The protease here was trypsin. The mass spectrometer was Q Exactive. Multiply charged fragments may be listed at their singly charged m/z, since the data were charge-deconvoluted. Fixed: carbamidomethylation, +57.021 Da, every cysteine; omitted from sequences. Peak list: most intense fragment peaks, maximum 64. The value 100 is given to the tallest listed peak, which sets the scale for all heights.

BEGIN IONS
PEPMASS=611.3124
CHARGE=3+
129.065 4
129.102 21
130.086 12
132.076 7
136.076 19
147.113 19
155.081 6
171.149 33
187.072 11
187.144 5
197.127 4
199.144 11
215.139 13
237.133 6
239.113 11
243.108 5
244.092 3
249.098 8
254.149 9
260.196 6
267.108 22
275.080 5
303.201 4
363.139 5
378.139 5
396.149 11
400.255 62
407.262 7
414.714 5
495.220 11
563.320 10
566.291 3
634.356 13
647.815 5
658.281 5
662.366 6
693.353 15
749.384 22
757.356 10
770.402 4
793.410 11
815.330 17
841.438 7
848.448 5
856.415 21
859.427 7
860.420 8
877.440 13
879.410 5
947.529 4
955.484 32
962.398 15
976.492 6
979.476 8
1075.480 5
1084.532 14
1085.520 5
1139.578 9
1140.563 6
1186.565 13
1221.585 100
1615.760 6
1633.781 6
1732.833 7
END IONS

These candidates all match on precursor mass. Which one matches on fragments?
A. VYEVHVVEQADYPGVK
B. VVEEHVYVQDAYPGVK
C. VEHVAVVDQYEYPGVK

B (VVEEHVYVQDAYPGVK). Matching the b and y ions to the spectrum gives 8 for A, 15 for B and 6 for C.

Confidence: high
Ions assigned: 400.255 -> y4, 171.149 -> a2, 955.484 -> b8, 267.108 -> int EH, 749.384 -> y7, 856.415 -> b7, 129.102 -> y1-H2O, 136.076 -> Imm-Y, 147.113 -> y1, 693.353 -> b6, 634.356 -> y6, 877.440 -> y8, 130.086 -> y1-NH3, 495.220 -> int VEEH, 187.072 -> int DA, 396.149 -> int EEH, 199.144 -> b2, 239.113 -> int EH-CO, 563.320 -> y5, 254.149 -> int PGV, 1139.578 -> y10, 860.420 -> y8-NH3, 249.098 -> int EH-H2O, 859.427 -> y8-H2O, 1732.833 -> y15, 155.081 -> int PG, 976.492 -> y9, 237.133 -> int HV, 1615.760 -> y14-H2O, 1633.781 -> y14, 378.139 -> int EEH-H2O, 303.201 -> y3, 244.092 -> int QD